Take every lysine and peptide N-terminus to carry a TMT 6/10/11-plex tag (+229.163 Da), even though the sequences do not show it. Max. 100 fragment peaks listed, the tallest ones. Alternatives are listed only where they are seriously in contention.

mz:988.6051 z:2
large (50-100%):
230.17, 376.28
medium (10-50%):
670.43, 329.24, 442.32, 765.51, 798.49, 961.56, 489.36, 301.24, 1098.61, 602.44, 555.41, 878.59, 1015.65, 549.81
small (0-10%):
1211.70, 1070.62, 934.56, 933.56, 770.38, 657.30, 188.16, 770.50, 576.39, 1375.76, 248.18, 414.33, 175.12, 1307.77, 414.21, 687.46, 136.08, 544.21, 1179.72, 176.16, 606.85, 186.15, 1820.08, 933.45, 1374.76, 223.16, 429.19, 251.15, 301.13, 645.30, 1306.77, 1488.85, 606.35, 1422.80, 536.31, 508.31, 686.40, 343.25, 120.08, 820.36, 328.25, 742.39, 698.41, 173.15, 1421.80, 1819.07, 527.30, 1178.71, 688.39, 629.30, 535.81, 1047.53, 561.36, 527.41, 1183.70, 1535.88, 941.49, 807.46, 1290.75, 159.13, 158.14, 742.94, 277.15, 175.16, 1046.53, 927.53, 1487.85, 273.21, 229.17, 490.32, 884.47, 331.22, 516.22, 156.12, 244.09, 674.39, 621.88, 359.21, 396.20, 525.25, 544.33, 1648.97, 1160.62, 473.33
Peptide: VLIDQYHIYLLK (almost certain)
Modifications: only the fixed ones; Theoretical neutral mass: 1975.1912 Da; Cleavages seen: 11 of 11; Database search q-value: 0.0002; Protein match: Aspartate aminotransferase, cytoplasmic (Got1, Q8IHB4); Observed mass: 1975.196 Da
Fragment annotation:
376.28 y1 +K
489.36 y2 +L
602.44 y3 +L
765.51 y4 +Y
878.59 y5 +I
1015.65 y6 +H
1178.71 y7 +Y
1306.77 y8 +Q
1421.80 y9 +D
329.24 b1 +V
442.32 b2 +L
555.41 b3 +I
670.43 b4 +D
798.49 b5 +Q
961.56 b6 +Y
1098.61 b7 +H
549.81 b7(2+)
1211.70 b8 +I
606.35 b8(2+)
1374.76 b9 +Y
1487.85 b10 +L
301.24 a1
414.33 a2
527.41 a3
770.50 a5
933.56 a6
1070.62 a7
1183.70 a8
223.16 HI-CO internal
244.09 DQ internal
251.15 HI internal
277.15 IY internal
301.13 YH internal
414.21 YHI internal
429.19 QYH internal
527.30 HIYL internal
544.21 DQYH internal
136.08 Imm-Y
230.17 cleaved tag
606.85 b8(2+) 13C
934.56 a6 13C
1307.77 y8 13C
1375.76 b9 13C
1422.80 y9 13C
1488.85 b10 13C

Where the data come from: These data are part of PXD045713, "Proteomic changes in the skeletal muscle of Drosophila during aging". This sample is of Drosophila melanogaster origin. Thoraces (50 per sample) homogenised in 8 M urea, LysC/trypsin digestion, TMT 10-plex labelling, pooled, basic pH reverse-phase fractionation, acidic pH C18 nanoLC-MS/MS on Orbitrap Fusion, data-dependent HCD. Sample conditions: run type: fraction series; strain: w1118; material: thorax (skeletal muscle), male; mixed conditions: age 1 week and 8 weeks; fraction: 15. Proteins were subjected to digestion with trypsin. These are HCD spectra acquired on Orbitrap Fusion.